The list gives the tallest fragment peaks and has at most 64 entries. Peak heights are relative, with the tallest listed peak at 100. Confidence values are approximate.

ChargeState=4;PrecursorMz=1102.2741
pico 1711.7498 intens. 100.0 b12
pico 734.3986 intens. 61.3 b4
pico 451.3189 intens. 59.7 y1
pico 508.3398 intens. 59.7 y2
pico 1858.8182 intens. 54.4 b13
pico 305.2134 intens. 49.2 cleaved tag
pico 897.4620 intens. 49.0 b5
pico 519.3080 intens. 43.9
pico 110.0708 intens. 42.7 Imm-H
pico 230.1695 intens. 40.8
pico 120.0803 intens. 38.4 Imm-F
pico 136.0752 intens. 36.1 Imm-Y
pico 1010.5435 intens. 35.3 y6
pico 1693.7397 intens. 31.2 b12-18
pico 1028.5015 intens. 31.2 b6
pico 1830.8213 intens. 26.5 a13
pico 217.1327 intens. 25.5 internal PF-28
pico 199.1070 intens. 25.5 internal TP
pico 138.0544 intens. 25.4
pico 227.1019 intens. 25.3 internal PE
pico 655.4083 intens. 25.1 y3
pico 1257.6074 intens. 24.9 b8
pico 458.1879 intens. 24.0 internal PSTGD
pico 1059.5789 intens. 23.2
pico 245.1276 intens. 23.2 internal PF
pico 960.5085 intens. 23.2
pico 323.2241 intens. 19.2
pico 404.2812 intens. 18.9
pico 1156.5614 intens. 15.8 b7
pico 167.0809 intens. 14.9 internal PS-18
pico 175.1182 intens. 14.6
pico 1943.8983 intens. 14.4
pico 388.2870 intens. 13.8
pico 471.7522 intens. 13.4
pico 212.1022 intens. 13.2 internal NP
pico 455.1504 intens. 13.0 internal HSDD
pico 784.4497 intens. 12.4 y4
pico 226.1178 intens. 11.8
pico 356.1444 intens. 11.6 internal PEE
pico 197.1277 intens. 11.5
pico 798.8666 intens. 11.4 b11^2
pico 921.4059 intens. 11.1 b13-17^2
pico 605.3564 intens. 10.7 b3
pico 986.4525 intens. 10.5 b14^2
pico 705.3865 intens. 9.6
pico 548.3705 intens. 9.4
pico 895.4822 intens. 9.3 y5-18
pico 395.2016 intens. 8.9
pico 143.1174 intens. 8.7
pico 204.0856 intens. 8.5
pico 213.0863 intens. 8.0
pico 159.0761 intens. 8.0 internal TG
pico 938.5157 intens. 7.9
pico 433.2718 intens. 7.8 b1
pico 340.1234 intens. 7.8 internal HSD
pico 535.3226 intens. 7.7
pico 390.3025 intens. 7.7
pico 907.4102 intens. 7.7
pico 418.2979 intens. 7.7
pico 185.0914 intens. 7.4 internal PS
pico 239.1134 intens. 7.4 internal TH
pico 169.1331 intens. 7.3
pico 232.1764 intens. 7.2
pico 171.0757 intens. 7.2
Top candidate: [+304.2071]-QTAEYMQTHSDDFLPFLTNPSTGDMYTPEEFGK[+304.2071]
ID confidence: 0.99
Chemical formula: C184[13C]14H291N41[15N]4O64S2
Monoisotopic mass: 4405.0692 Da
Precursor mass error: -0.4 ppm
Intensity explained: 72%
Cleavages seen: 16 of 32
Observed mass: 4405.067 Da
Order taken from the database: T2-A3, H9-D11, P15-T27, P28-E29

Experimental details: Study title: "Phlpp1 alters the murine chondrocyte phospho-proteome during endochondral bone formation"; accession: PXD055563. The biological material was derived from Mus musculus. Peptides were generated by digestion with trypsin. For these measurements the instrument was Orbitrap Fusion Lumos.